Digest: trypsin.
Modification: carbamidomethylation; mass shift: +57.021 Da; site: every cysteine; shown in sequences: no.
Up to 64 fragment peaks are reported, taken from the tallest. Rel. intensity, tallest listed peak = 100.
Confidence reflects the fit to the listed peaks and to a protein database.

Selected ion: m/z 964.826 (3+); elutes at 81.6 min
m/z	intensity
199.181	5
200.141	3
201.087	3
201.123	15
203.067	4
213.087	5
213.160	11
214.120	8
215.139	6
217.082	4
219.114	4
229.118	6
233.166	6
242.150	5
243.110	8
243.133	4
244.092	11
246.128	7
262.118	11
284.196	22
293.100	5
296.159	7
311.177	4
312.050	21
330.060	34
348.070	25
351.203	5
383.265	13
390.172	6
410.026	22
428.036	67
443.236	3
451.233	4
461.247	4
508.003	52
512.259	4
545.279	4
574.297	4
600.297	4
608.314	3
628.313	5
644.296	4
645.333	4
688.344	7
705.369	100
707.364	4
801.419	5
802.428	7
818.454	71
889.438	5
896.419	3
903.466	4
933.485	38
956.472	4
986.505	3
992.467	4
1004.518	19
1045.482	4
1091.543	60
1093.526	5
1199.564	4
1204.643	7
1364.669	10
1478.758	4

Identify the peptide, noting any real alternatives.
FNQLAAELDNTVVLCISADLPFAQSR - 99%

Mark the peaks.
ion	m/z
internal-AE	201.09
internal-TV	201.12
internal-VL	213.16
internal-EL-CO	215.14
internal-FA	219.11
internal-LD	229.12
internal-QL	242.15
internal-NQ	243.11
internal-EL	243.13
b2	262.12
b3	390.17
y4-H2O	443.24
y4	461.25
b5	574.30
y5	608.31
b6-NH3	628.31
b6	645.33
y6-NH3	688.34
y6	705.37
y7-NH3	801.42
y7	818.45
y8	933.49
y9-H2O	986.51
y9	1004.52
y10	1091.54
b11-H2O	1199.56
y11	1204.64
y12	1364.67